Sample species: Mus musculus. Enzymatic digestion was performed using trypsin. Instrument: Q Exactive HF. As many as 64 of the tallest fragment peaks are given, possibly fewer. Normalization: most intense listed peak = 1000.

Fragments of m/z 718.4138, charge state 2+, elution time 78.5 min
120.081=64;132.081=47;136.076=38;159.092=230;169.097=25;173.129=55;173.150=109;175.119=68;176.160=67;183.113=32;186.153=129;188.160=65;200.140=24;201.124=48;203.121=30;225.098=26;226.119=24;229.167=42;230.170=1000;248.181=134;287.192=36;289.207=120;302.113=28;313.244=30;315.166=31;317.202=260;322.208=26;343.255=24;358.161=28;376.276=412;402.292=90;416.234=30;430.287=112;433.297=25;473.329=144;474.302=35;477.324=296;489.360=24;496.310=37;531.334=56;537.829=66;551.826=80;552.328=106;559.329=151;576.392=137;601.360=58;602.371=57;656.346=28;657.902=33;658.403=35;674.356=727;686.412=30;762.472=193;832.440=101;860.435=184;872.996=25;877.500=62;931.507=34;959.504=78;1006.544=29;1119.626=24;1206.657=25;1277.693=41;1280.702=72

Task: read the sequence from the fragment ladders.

A neutral mass of 1434.813 Da follows from the precursor at m/z 718.4138 with charge 2+.

From the C-terminus, the y series, with water plus one proton (19.018) as its origin:
y1 376.276: +357.258 = K(+229.16)
y2 477.324: +101.048 = T
y3 576.392: +99.068 = V
y4 762.472: +186.080 = W
y5 877.500: +115.028 = D
y6 1006.544: +129.044 = E
y7 1119.626: +113.082 = L/I
Spacing between the final y ion and MH+: 316.19 = S with the terminal +229.16

b series, N-terminal end first, starting from the mass of a proton (1.007):
b1 317.202: +316.195 = S with the terminal +229.16
b2 430.287: +113.085 = L/I
b3 559.329: +129.042 = E
b4 674.356: +115.027 = D
b5 860.435: +186.079 = W
b6 959.504: +99.069 = V
What remains between the final b ion and the whole peptide (MH+, less water)? 458.31 = a gap that fits K(+229.16) + T (order open)

The matching peptide is (+229.16)-SLEDWVTK(+229.16); 1434.812 Da is its calculated mass. Caveat: nothing in these steps tells L from I.

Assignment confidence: almost certain
Annotated peaks: immonium W at 159.092, int VT-CO at 173.129, int VT-H2O at 183.113, int VT at 201.124, intact tag at 230.170, a(1) at 289.207, int DW at 302.113, b(1) at 317.202, int LED at 358.161, y(1) at 376.276, a(2) at 402.292, b(2) at 430.287, y(2) at 477.324, a(3) at 531.334, b(3) at 559.329, y(3) at 576.392, b(4)-H2O at 656.346, b(4) at 674.356, y(4) at 762.472, a(5) at 832.440, b(5) at 860.435, y(5) at 877.500, a(6) at 931.507, b(6) at 959.504, y(6) at 1006.544, y(7) at 1119.626